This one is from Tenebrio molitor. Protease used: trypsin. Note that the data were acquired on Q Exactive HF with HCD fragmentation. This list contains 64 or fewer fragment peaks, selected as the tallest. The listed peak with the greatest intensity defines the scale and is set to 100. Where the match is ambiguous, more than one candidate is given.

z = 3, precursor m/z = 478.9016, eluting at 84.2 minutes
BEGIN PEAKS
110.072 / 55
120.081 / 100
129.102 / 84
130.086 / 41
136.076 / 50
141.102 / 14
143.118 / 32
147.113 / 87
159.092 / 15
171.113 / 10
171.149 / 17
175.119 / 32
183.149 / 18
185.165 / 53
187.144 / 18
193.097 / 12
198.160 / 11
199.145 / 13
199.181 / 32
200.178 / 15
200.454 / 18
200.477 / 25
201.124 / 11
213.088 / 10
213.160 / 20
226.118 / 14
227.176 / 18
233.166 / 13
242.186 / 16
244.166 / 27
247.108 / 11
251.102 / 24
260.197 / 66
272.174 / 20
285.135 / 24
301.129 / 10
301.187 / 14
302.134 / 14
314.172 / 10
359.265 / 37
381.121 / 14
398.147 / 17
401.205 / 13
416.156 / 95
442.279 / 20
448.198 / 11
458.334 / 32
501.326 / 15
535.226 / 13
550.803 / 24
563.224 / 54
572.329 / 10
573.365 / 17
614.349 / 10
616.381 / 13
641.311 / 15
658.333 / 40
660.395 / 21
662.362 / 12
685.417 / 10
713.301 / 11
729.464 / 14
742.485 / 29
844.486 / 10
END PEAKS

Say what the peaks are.
imm. F at 120.08 | b_3 at 416.16 | y_1 at 147.11 | y_1-H2O at 129.10 | y_2 at 260.20 | imm. H at 110.07 | b_4 at 563.22 | int. VL-CO at 185.17 | imm. Y at 136.08 | y_1-NH3 at 130.09 | y_3 at 359.27 | y_4 at 458.33 | int. HF at 285.14 | a_2 at 251.10 | y_6 at 660.40 | int. VL at 213.16 | y_5 at 573.37 | b_3-H2O at 398.15 | int. VV-CO at 171.15 | y_2-H2O at 242.19 | int. SDV at 302.13 | int. SDVV at 401.21 | int. VV at 199.15 | a_4 at 535.23 | int. YHF at 448.20 | int. YH at 301.13 | int. PD at 213.09 | int. DVV at 314.17

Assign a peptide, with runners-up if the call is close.
DYHFPDSDVVLK
Certainty: confident, 99%

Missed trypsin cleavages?
Missed sites: 0.

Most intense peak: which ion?
m/z 120.081 represents imm. F, namely the immonium ion of phenylalanine.

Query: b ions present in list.
b3 and b4.

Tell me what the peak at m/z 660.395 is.
m/z 660.395 is y_6: the last 6 residues (SDVVLK), charge 1+.